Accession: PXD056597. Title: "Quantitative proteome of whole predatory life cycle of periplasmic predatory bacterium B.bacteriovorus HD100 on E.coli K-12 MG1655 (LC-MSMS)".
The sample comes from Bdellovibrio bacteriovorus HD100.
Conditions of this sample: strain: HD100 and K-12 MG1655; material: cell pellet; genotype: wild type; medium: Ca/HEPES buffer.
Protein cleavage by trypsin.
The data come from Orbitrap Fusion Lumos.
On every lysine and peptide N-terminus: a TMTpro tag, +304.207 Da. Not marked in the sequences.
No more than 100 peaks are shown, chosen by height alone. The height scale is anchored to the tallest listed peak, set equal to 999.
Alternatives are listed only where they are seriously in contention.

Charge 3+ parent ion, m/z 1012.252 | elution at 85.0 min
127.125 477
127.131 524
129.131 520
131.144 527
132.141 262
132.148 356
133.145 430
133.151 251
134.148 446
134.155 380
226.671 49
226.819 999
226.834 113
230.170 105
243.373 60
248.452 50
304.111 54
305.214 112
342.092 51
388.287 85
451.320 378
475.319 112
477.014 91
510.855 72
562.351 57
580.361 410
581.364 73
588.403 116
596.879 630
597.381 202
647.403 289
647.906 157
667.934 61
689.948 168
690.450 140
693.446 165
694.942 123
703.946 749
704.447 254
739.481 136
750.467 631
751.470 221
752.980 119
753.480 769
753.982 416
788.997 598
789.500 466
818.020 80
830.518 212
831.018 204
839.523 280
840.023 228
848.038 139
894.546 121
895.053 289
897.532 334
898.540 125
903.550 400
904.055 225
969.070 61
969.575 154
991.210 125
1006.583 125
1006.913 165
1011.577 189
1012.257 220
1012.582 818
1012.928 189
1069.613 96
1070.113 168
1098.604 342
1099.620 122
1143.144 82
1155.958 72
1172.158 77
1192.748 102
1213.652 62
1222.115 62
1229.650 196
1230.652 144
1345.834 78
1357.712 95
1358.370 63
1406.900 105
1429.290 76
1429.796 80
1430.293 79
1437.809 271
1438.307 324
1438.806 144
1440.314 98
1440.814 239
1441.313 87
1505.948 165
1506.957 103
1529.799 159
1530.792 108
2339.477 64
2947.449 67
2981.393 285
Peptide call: GLLKGDTLVATQMSNFGLEK
Certainty: confident
Mods: only the fixed ones | Theoretical neutral mass: 3033.7354 Da | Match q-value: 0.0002 | From protein: Phosphoglucosamine mutase (glmM, Q6MLS4) | Taxon: Bdellovibrio bacteriovorus | Measured neutral mass: 3033.734 Da
Peak identities:
mz,ion
127.125,reporter
127.131,reporter
129.131,reporter
131.144,reporter
132.141,reporter
132.148,reporter
133.145,reporter
133.151,reporter
134.148,reporter
134.155,reporter
305.214,tag ion
451.320,y1
475.319,b2
510.855,b4++
562.351,y2-H2O
580.361,y2
581.364,y2 M+1
588.403,b3
596.879,b6++
597.381,b6++ M+1
647.403,b7++
647.906,b7++ M+1
693.446,y3
694.942,b8-H2O++
703.946,b8++
704.447,b8++ M+1
750.467,y4
751.470,y4 M+1
753.480,b9++
753.982,b9++ M+1
788.997,b10++
789.500,b10++ M+1
830.518,b11-H2O++
831.018,b11-H2O++ M+1
839.523,b11++
840.023,b11++ M+1
894.546,b12-H2O++
897.532,y5
898.540,y5 M+1
903.550,b12++
904.055,b12++ M+1
969.070,b13++
1006.583,precursor-NH3+++
1006.913,precursor-NH3+++ M+1
1012.257,precursor+++
1069.613,b15++
1070.113,b15++ M+1
1098.604,y7
1143.144,b16++
1192.748,b6
1229.650,y8
1230.652,y8 M+1
1357.712,y9
1505.948,b9
1506.957,b9 M+1
1529.799,y11
1530.792,y11 M+1